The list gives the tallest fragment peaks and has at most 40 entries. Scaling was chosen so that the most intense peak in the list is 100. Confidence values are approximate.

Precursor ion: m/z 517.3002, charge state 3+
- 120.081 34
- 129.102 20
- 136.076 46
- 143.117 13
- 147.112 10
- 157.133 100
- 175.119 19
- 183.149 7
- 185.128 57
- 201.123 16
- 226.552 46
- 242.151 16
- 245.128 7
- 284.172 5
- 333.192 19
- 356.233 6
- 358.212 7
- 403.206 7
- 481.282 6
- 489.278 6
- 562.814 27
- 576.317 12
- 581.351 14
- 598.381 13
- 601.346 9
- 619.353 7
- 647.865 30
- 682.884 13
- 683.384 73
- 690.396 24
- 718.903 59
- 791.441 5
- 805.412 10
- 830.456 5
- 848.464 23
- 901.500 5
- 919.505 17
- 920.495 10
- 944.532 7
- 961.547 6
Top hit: IAAGIYSYLPLGRR
Confidence: very strong, 99%
Elemental formula: C72H116N20O18; Calculated monoisotopic mass: 1548.8776 Da; Error: +0.7 ppm; Share of listed intensity explained: 60%; Bonds covered: 9 of 13; Measured neutral mass: 1548.879 Da; Stretches of unproven order: S7-Y8, P10-R13
Ions assigned: 136.076 (imm. Y), 157.133 (a2), 175.119 (y1), 185.128 (b2), 242.151 (internal AGI), 356.233 (y6²⁺), 481.282 (y8²⁺), 562.814 (y9²⁺), 581.351 (y5-NH3), 598.381 (y5), 619.353 (y10²⁺), 647.865 (y11²⁺), 683.384 (y12²⁺), 718.903 (y13²⁺), 944.532 (y8-NH3), 961.547 (y8)

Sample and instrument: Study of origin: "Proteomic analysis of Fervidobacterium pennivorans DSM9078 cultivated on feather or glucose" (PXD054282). Sample origin: Fervidobacterium pennivorans DSM 9078. Recorded for this sample: strain: DSM 9078; genome: CP003260. The protease here was trypsin. Spectra were acquired on Orbitrap Exploris 480.